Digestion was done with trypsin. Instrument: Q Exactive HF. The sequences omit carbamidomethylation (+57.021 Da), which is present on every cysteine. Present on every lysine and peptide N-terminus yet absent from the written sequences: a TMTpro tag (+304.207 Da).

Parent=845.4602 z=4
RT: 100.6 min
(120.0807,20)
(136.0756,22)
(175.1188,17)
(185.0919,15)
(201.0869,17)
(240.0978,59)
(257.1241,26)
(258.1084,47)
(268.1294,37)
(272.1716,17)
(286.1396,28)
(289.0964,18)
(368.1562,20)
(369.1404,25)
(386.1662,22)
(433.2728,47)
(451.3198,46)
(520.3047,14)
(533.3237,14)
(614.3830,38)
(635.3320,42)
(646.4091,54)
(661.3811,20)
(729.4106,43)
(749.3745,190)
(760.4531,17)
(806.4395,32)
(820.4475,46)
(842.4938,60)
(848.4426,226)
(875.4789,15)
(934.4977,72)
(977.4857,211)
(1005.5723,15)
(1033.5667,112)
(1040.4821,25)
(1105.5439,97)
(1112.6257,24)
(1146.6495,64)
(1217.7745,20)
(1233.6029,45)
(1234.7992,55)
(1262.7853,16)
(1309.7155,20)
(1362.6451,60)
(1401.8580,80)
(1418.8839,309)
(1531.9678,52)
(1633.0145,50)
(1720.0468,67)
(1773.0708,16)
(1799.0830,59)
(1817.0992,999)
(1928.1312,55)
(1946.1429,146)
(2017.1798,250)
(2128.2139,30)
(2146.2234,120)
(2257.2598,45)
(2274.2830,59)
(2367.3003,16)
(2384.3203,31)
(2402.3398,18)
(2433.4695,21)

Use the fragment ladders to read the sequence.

With m/z 845.4602 and charge 4+, the precursor has a neutral mass of 3377.812 Da.

Stepping through the y ions from the C-terminus, beginning from water plus a proton (19.018):
y1 175.1188: +156.1010 = R
y2 272.1716: +97.0528 = P
y? 1234.7992: +962.6276 = a stretch of undetermined residues
y? 1418.8839: +184.0847 = possibly P + S (order not shown)
y? 1531.9678: +113.0839 = L/I
y? 1633.0145: +101.0467 = T
y? 1720.0468: +87.0323 = S
y? 1817.0992: +97.0524 = P
y? 1946.1429: +129.0437 = E
y? 2017.1798: +71.0369 = A
y? 2146.2234: +129.0436 = E
y? 2274.2830: +128.0596 = Q
y? 2402.3398: +128.0568 = Q
MH+ - last y ion: 976.48 = a stretch of undetermined residues

b-ion ladder, read starting at the N-terminus, from a single proton (1.007):
b1 433.2728: +432.2655 = Q with the terminal +304.21
b2 520.3047: +87.0319 = S
b3 635.3320: +115.0273 = D
b4 749.3745: +114.0425 = N
b5 848.4426: +99.0681 = V
b6 977.4857: +129.0431 = E
b7 1105.5439: +128.0582 = Q
b8 1233.6029: +128.0590 = Q
b9 1362.6451: +129.0422 = E

What the steps support is QSDNVEQQEAEPSTL<gap 184.0847><gap 962.6276>PR; they leave the rest open. L is written for L/I.

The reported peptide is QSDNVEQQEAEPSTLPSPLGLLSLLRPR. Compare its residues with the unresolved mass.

PS weighs 184.085, for the gap of 184.0847.
PLGLLSLLR weighs 962.628, for the gap of 962.6276.
Peptide mass: 3377.812 Da (calculated).

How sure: 0.99
Interpreted peaks: 175.1188 = y(1) +R | 272.1716 = y(2) +P | 1234.7992 = y(11) | 1418.8839 = y(13) +PS | 1531.9678 = y(14) +L | 1633.0145 = y(15) +T | 1720.0468 = y(16) +S | 1817.0992 = y(17) +P | 1946.1429 = y(18) +E | 2017.1798 = y(19) +A | 2146.2234 = y(20) +E | 2274.2830 = y(21) +Q | 2402.3398 = y(22) +Q | 433.2728 = b(1) +Q | 520.3047 = b(2) +S | 635.3320 = b(3) +D | 749.3745 = b(4) +N | 848.4426 = b(5) +V | 977.4857 = b(6) +E | 1105.5439 = b(7) +Q | 1233.6029 = b(8) +Q | 1362.6451 = b(9) +E | 1217.7745 = y(11)-NH3 | 1401.8580 = y(13)-NH3 | 1799.0830 = y(17)-H2O | 1928.1312 = y(18)-H2O | 2128.2139 = y(20)-H2O | 2257.2598 = y(21)-NH3 | 2384.3203 = y(22)-H2O | 820.4475 = a(5) | 185.0919 = PS internal | 201.0869 = EA internal | 240.0978 = EQ-H2O internal | 257.1241 = QQ internal | 258.1084 = EQ internal | 268.1294 = PST-H2O internal | 286.1396 = PST internal | 368.1562 = EQQ-H2O internal | 386.1662 = EQQ internal